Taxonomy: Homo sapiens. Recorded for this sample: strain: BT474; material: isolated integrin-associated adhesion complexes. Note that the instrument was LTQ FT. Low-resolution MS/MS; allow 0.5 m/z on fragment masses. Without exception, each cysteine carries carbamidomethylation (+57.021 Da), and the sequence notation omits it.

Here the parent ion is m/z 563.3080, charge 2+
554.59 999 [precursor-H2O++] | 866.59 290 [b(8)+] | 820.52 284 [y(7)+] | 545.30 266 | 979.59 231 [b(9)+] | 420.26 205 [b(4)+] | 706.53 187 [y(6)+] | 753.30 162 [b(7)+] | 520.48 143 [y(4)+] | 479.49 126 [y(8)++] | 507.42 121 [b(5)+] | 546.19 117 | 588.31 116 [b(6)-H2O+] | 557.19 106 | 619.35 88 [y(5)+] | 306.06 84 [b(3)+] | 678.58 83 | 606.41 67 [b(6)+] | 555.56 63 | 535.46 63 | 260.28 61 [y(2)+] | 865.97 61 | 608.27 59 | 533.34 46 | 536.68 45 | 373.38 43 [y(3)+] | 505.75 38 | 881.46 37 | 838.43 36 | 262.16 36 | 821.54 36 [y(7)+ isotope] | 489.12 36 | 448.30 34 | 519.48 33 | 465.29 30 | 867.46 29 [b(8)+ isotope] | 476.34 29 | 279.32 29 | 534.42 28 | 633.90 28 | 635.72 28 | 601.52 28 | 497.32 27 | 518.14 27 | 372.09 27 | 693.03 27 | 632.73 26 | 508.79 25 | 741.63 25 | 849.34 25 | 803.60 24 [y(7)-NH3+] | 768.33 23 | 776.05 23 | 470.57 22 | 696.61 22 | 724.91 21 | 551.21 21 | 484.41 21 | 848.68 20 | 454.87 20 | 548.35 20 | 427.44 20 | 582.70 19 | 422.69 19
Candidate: [Ammonia-loss]-QGHNSVFLIK
Probability: 99%
Modifications: ammonia loss on the N-terminus | Formula: C52H80N14O14 | Monoisotopic mass: 1124.5978 Da | Intensity explained: 64% | Protein match: Hemopexin (HPX, P02790) | Position in protein: 103-112